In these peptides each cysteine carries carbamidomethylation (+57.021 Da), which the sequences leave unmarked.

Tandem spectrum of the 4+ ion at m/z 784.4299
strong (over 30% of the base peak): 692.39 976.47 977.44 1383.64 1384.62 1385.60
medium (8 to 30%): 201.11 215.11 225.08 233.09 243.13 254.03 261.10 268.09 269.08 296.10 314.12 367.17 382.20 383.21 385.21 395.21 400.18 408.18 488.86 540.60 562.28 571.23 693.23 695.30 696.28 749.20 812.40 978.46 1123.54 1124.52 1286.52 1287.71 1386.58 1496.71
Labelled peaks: no ion series assigned
Possible peptides: not identified

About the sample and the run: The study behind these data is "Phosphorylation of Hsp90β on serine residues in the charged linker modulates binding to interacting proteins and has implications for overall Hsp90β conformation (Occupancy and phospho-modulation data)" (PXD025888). Derived from Homo sapiens. The experiment used Orbitrap Fusion as its mass spectrometer. Fragments were measured at unit resolution, so match them within 0.5 m/z.